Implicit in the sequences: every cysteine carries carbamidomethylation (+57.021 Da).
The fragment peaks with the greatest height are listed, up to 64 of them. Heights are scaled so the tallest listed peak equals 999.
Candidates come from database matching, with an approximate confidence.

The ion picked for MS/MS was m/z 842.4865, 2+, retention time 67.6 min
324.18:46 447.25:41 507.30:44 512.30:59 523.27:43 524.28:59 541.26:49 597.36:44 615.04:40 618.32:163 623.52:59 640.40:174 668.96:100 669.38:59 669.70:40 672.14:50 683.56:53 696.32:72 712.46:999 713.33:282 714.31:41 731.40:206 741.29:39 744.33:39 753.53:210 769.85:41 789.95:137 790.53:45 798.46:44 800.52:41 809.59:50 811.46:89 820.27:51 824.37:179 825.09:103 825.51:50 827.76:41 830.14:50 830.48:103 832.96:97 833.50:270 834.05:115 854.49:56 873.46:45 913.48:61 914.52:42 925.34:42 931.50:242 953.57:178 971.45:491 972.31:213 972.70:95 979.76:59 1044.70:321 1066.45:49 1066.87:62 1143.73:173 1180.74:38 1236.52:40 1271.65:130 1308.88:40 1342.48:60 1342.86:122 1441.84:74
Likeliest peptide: KNVAQVLTVINQTQK
Reliability: very high
Formula: C73H130N22O23 | Precursor error: -5.6 ppm | Source protein: 60S ribosomal protein L35 (AB1Y20_022697, A0AB34JJK4) | Measured neutral mass: 1682.958 Da | Order taken from the database: K1-N2, T13-K15
Interpreted peaks:
mz,ion
618.32,y5
731.40,y6
830.48,y7
931.50,y8
1044.70,y9
1143.73,y10
1271.65,y11
1342.86,y12
1441.84,y13
541.26,b5
640.40,b6
753.53,b7
854.49,b8
953.57,b9
1180.74,b11
1308.88,b12
913.48,y8-H2O
712.46,y13-H2O^2
324.18,b3-H2O
523.27,b5-H2O
524.28,b5-NH3
833.50,precursor-H2O^2

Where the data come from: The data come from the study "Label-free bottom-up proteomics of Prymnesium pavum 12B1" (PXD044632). This sample is of Prymnesium parvum origin. Experimental condition: strain: 12B1; material: lyophilized cell pellet; extract: tryptic peptides (urea/SDS lysate). Proteolysis was carried out with trypsin. Peptides were fragmented with CID and the spectra were recorded on Orbitrap Fusion. Low-resolution MS/MS; allow 0.5 m/z on fragment masses.